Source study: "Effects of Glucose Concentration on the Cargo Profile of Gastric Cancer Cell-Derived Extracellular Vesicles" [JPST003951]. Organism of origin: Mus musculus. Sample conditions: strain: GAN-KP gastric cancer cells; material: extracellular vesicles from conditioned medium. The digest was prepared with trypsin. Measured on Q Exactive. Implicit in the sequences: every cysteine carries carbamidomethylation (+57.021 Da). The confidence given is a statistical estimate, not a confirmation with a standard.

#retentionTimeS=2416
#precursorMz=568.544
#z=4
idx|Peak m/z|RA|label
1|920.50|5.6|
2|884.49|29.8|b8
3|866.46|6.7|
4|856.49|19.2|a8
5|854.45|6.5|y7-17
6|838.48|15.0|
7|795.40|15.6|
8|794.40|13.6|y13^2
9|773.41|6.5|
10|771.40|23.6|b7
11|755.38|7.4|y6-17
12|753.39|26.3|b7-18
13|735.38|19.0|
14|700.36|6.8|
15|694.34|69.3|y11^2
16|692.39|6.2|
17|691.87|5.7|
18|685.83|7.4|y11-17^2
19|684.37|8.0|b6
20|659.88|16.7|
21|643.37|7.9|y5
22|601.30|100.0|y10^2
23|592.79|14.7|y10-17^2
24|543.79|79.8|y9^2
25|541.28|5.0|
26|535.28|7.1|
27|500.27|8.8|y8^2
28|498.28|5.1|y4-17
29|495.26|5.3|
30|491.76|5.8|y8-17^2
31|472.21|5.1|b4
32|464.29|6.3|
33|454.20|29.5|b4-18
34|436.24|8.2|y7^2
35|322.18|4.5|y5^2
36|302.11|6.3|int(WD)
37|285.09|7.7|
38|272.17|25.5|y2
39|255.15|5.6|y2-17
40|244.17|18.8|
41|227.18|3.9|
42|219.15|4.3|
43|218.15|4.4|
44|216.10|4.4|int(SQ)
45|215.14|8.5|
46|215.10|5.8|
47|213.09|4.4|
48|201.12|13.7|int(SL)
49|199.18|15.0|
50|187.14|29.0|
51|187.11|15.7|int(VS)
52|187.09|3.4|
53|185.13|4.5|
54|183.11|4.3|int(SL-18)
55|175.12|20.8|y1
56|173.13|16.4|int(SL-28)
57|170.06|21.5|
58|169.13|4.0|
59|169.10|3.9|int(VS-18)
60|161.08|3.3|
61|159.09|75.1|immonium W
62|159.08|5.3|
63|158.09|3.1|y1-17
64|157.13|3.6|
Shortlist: {"EADRLVSLWDSQVEQSRPR": "99%"}
Monoisotopic mass: 2270.1404 Da; Explained intensity: 71%; Bond coverage: 11 of 18; Source protein: Peroxisomal N(1)-acetyl-spermine/spermidine oxidase (Paox, Q8C0L6); Residues: 485-503; Measured neutral mass: 2270.147 Da; Order not shown by the fragments: E1-R4, L5-V6, V13-E14, Q15-R17